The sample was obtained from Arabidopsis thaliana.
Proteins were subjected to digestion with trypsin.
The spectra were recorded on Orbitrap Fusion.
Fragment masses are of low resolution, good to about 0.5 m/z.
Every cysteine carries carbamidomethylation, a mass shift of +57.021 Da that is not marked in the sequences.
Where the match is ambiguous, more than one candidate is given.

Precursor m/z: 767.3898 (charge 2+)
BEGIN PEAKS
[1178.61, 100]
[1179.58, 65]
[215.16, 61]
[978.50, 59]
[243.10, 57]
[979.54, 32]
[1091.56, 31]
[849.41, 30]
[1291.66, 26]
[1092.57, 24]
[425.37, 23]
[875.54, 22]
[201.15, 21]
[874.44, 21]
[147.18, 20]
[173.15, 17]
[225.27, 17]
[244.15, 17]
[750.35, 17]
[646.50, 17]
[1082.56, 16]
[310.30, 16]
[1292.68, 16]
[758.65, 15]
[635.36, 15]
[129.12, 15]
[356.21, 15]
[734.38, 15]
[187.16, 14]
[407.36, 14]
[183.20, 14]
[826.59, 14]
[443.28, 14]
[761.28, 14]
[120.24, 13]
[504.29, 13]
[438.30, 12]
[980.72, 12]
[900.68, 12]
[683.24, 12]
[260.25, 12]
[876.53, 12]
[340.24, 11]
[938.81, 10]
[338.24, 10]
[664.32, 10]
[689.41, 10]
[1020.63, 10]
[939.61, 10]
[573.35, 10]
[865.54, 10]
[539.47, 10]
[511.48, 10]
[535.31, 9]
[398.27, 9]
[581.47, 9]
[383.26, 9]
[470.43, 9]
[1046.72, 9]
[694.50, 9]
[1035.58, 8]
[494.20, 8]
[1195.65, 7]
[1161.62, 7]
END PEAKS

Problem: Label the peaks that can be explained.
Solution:
147.18	y1
260.25	y2
504.29	y4
635.36	y5
734.38	y6
849.41	y7
978.50	y8
1091.56	y9
1178.61	y10
1291.66	y11
646.50	y11++
243.10	b2
356.21	b3
443.28	b4
129.12	y1-H2O
1161.62	y10-NH3
338.24	b3-H2O
215.16	a2
425.37	b4-H2O or y7++
758.65	p-H2O++
979.54	y8 iso1
1092.57	y9 iso1
1179.58	y10 iso1
1292.68	y11 iso1

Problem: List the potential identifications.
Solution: {"ELISLEDVMEDLK": 0.99}

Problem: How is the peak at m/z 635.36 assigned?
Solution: The peak at m/z 635.36 comes from y5, that is, the last 5 residues (MEDLK), charge 1+.